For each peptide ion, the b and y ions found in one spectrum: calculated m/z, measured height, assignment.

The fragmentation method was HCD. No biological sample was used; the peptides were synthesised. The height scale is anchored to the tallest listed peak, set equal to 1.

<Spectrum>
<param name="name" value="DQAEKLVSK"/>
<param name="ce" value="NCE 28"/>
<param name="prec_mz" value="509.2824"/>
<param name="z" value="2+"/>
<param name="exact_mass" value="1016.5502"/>
<mz>147.113 234.145 244.093 315.130 333.213 387.740 444.173 446.297 451.769 574.392 703.435 774.472 784.420 871.452</mz>
<intensity>0.490 0.410 0.720 0.080 0.090 0.110 0.100 0.090 0.280 0.160 0.220 1.000 0.180 0.120</intensity>
<label>"y1" "y2" "b2" "b3" "y3" "y7^2" "b4" "y4" "y8^2" "y5" "y6" "y7" "b7" "b8"</label>
</Spectrum>

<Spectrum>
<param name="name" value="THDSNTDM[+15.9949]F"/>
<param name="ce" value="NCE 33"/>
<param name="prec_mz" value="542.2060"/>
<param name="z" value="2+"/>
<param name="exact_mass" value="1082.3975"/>
<mz>166.086 239.114 313.122 328.635 354.141 441.173 555.216 656.263 771.290 918.326</mz>
<intensity>0.500 0.730 0.330 0.110 0.400 0.230 0.360 0.180 1.000 0.190</intensity>
<label>"y1" "b2" "y2" "b6^2" "b3" "b4" "b5" "b6" "b7" "b8"</label>
</Spectrum>

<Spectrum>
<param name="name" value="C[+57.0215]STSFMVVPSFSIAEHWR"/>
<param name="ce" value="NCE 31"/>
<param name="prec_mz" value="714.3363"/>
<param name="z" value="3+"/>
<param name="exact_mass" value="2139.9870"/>
<mz>175.119 248.070 314.154 349.118 349.672 361.198 436.150 449.730 498.257 523.264 566.780 583.218 615.307 627.300 664.841 698.337 714.259 779.895 811.421 853.430 898.453 912.395 1045.521 1132.553 1229.606 1328.675 1427.743</mz>
<intensity>0.100 0.180 0.050 0.110 0.020 0.080 0.040 0.030 0.140 0.080 0.060 0.040 0.970 0.110 0.210 0.320 0.020 0.050 0.120 0.030 0.260 0.030 0.090 0.160 1.000 0.090 0.030</intensity>
<label>"y1" "b2" "y4^2" "b3" "y5^2" "y2" "b4" "y7^2" "y3" "y8^2" "y9^2" "b5" "y10^2" "y4" "y11^2" "y5" "b6" "y13^2" "y6" "y14^2" "y7" "b8" "y8" "y9" "y10" "y11" "y12"</label>
</Spectrum>

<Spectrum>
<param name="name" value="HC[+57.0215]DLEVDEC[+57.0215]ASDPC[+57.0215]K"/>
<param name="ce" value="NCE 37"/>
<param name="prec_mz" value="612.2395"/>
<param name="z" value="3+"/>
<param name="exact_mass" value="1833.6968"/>
<mz>147.113 298.097 307.143 404.196 413.124 419.165 519.223 526.208 606.255 655.250 677.292 754.319 837.323 869.346 966.366 998.388 1081.392</mz>
<intensity>0.050 0.190 0.220 1.000 0.200 0.010 0.070 0.250 0.210 0.620 0.250 0.210 0.110 0.240 0.040 0.090 0.040</intensity>
<label>"y1" "b2" "y2" "y3" "b3" "y7^2" "y4" "b4" "y5" "b5" "y6" "b6" "y7" "b7" "y8" "b8" "y9"</label>
</Spectrum>

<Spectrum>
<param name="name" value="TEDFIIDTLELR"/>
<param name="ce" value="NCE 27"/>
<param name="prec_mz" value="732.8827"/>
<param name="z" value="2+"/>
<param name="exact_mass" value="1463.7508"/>
<mz>175.119 231.098 288.203 346.124 417.246 493.193 530.330 606.277 631.377 719.361 746.404 859.488 972.572 1119.641 1234.668</mz>
<intensity>0.040 0.330 0.080 0.530 0.070 0.350 0.060 0.170 0.180 0.030 0.510 1.000 0.380 0.140 0.310</intensity>
<label>"y1" "b2" "y2" "b3" "y3" "b4" "y4" "b5" "y5" "b6" "y6" "y7" "y8" "y9" "y10"</label>
</Spectrum>

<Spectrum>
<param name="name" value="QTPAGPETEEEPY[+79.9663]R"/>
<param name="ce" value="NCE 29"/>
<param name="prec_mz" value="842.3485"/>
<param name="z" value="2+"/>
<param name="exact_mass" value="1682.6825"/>
<mz>175.119 230.114 515.201 615.240 643.750 644.244 727.795 773.287 902.329 1003.377 1229.472 1286.494 1357.531 1454.583</mz>
<intensity>0.030 0.080 0.230 0.110 0.100 0.100 1.000 0.060 0.040 0.090 0.170 0.140 0.050 0.180</intensity>
<label>"y1" "b2" "y3" "y9^2" "y10^2" "y4" "y12^2" "y5" "y6" "y7" "y9" "y10" "y11" "y12"</label>
</Spectrum>

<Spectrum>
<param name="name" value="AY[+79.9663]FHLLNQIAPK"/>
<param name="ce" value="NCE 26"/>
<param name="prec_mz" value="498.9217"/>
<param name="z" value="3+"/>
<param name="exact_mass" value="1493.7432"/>
<mz>147.113 244.166 300.104 315.074 315.203 335.698 356.646 392.240 413.188 428.287 448.782 470.210 517.311 534.239 556.345 590.846 599.201 626.300 670.388 712.285 712.360 783.472 825.370 896.556 939.412 1067.471 1180.555</mz>
<intensity>0.150 0.900 0.220 0.360 0.530 0.050 0.510 0.020 0.210 0.350 0.020 0.270 0.130 0.680 0.190 0.620 1.000 0.030 0.840 0.160 0.580 0.510 0.220 0.180 0.180 0.340 0.090</intensity>
<label>"y1" "y2" "b4^2" "b2" "y3" "y6^2" "b5^2" "y7^2" "b6^2" "y4" "y8^2" "b7^2" "y9^2" "b8^2" "y5" "y10^2" "b4" "b10^2" "y6" "b5" "y11^2" "y7" "b6" "y8" "b7" "b8" "b9"</label>
</Spectrum>

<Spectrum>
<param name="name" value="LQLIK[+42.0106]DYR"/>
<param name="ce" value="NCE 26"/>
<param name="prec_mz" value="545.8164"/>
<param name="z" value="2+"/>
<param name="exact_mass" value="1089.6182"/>
<mz>175.119 242.150 338.182 355.234 368.703 425.245 453.209 468.318 489.274 623.315 638.424 736.399 753.451 849.483 977.541</mz>
<intensity>0.020 0.550 0.200 0.200 0.030 0.080 0.080 0.030 0.060 0.260 0.010 0.340 0.020 1.000 0.050</intensity>
<label>"y1" "b2" "y2" "b3" "y5^2" "y6^2" "y3" "b4" "y7^2" "y4" "b5" "y5" "b6" "y6" "y7"</label>
</Spectrum>

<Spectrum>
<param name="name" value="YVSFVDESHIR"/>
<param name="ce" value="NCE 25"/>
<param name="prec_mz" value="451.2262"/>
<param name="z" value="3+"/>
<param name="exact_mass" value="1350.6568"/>
<mz>175.119 256.651 263.139 288.203 321.172 350.171 378.685 425.262 428.220 501.754 512.294 545.270 594.804 641.337 756.363 855.432 1002.500</mz>
<intensity>0.050 0.020 0.230 0.050 0.020 0.020 0.060 0.060 0.340 0.170 0.120 1.000 0.110 0.130 0.460 0.370 0.020</intensity>
<label>"y1" "y4^2" "b2" "y2" "y5^2" "b3" "y6^2" "y3" "y7^2" "y8^2" "y4" "y9^2" "y10^2" "y5" "y6" "y7" "y8"</label>
</Spectrum>

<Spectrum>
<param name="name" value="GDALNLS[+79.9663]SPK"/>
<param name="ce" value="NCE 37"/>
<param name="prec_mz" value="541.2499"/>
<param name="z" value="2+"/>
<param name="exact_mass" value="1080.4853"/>
<mz>147.113 173.056 244.093 244.166 331.198 498.196 725.323 838.407 909.444</mz>
<intensity>0.450 0.550 1.000 0.920 0.670 0.090 0.160 0.080 0.040</intensity>
<label>"y1" "b2" "b3" "y2" "y3" "y4" "y6" "y7" "y8"</label>
</Spectrum>

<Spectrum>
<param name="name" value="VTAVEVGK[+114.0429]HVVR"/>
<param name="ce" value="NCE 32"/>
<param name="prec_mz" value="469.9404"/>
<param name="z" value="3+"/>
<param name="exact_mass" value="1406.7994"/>
<mz>175.119 201.123 272.160 274.187 373.256 376.730 405.241 454.775 500.271 519.296 568.830 604.349 654.873 752.453 809.474 908.542 1037.585 1136.653</mz>
<intensity>0.240 0.380 0.130 0.180 0.160 0.060 0.200 0.470 0.030 0.390 0.520 0.410 0.320 0.130 1.000 0.540 0.550 0.070</intensity>
<label>"y1" "b2" "b3" "y2" "y3" "y5^2" "y6^2" "y7^2" "b5" "y8^2" "y9^2" "y10^2" "y11^2" "y5" "y6" "y7" "y8" "y9"</label>
</Spectrum>

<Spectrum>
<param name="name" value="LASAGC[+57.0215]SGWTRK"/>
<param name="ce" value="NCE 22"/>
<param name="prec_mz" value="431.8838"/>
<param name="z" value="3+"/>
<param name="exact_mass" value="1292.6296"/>
<mz>185.128 447.716 476.227 511.745 555.261 590.780 647.362 734.394</mz>
<intensity>0.140 0.010 0.090 0.080 1.000 0.400 0.010 0.020</intensity>
<label>"b2" "y7^2" "y8^2" "y9^2" "y10^2" "y11^2" "y5" "y6"</label>
</Spectrum>

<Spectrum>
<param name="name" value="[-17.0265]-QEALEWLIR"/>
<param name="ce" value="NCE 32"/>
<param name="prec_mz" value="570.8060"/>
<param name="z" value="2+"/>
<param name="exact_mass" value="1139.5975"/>
<mz>175.119 241.082 288.203 312.119 401.287 425.203 554.246 587.366 716.409 740.325 829.493 900.530</mz>
<intensity>0.380 0.060 0.330 0.240 0.480 0.250 0.130 1.000 0.940 0.090 0.150 0.090</intensity>
<label>"y1" "b2" "y2" "b3" "y3" "b4" "b5" "y4" "y5" "b6" "y6" "y7"</label>
</Spectrum>

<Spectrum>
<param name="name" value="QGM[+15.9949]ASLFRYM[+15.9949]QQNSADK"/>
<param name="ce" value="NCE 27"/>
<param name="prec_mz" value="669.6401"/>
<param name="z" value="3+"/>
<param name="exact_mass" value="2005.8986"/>
<mz>147.113 186.087 262.140 333.123 333.177 404.160 420.209 534.252 628.788 662.310 702.322 758.864 790.369 802.380 837.899 911.417 930.904 937.404 939.927 1100.468</mz>
<intensity>0.106 0.061 0.106 0.061 0.045 0.015 0.045 0.061 0.242 0.061 0.712 0.697 0.061 1.000 0.712 0.182 0.015 0.045 0.136 0.030</intensity>
<label>"y1" "b2" "y2" "b3" "y3" "b4" "y4" "y5" "y10^2" "y6" "y11^2" "y12^2" "y7" "y13^2" "y14^2" "y15^2" "b16^2" "y8" "y16^2" "y9"</label>
</Spectrum>